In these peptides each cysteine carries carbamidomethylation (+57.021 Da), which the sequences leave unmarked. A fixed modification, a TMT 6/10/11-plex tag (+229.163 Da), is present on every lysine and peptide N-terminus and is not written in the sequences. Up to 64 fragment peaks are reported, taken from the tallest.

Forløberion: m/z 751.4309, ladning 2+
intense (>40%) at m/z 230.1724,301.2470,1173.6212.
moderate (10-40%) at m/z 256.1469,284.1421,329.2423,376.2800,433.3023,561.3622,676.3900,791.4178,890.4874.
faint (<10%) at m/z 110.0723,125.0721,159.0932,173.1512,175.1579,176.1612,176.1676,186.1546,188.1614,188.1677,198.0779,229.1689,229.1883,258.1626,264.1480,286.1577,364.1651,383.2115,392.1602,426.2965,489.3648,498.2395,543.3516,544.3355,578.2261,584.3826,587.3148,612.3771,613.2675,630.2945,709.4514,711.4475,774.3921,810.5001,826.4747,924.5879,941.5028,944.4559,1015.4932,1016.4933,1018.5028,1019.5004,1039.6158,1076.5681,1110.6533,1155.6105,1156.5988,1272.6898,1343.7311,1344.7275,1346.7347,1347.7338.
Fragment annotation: {"y1": 376.28, "y2": 433.30, "y3": 561.36, "y4": 676.39, "y5": 791.42, "y6": 890.49, "y7": 1076.57, "y8": 1173.62, "y8++": 587.31, "b1": 329.24, "b2": 426.30, "b3": 612.38, "b4": 711.45, "b5": 826.47, "b6": 941.50, "y3-H2O": 543.35, "y3-NH3": 544.34, "y5-NH3": 774.39, "y8-H2O": 1155.61, "y8-NH3": 1156.60, "a1": 301.25, "a3": 584.38, "internal PW-CO": 256.15, "internal WV-CO": 258.16, "internal PW": 284.14, "internal WV": 286.16, "internal PWV": 383.21, "internal PWVD": 498.24, "internal PWVDD": 613.27, "imm(W)": 159.09, "cleaved tag": 230.17}
Call: VPWVDDQGK
Certainty: 0.99
Mods: only the fixed ones; Chemical formula: C63[13C]8H110N14[15N]2O19; Theoretical neutral mass: 1500.8342 Da; Bond coverage: 8 of 8; Protein: Glutamate dehydrogenase (Dhaf_4852, B8G0B1); Protein's organism: Desulfitobacterium hafniense; Observed mass: 1500.847 Da

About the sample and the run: Organism(s): Desulfitobacterium hafniense DCB-2. Experimental condition: strain: DCB-2; material: cells; extract: OFF-Gel peptide fraction; fraction: 01. The protein sample was treated with trypsin for digestion. Recorded with HCD fragmentation (instrument: Orbitrap Fusion Lumos).